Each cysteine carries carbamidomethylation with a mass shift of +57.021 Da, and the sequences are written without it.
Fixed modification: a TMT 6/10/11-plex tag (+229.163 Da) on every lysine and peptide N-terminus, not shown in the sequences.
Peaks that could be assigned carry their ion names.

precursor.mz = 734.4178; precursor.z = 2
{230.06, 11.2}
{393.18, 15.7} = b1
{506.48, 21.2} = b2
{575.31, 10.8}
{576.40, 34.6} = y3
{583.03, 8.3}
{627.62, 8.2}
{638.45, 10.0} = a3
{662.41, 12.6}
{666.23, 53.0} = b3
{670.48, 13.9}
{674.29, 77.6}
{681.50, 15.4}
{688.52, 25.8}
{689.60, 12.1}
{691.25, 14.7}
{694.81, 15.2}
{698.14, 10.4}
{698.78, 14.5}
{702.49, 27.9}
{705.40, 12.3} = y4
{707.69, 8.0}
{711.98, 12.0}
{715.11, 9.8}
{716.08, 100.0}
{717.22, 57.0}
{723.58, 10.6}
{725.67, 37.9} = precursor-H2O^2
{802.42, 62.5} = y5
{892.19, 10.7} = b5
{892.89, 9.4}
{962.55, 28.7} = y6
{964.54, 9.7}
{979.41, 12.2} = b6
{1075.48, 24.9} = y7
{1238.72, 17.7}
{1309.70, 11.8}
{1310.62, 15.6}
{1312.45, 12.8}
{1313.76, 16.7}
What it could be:
* YLCPESLK (prob. 0.99)
Modifications: only the fixed ones
Matched intensity: 36%
Cleavages seen: 6 of 7
Protein match: Pantoate--beta-alanine ligase (PAN6, P40459)
Species: Saccharomyces cerevisiae
Order not fixed by the main ion series: L7-K8

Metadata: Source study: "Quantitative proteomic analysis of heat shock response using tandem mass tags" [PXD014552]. Source organism: Saccharomyces cerevisiae. The fragment scans are low resolution (about ±0.5 m/z).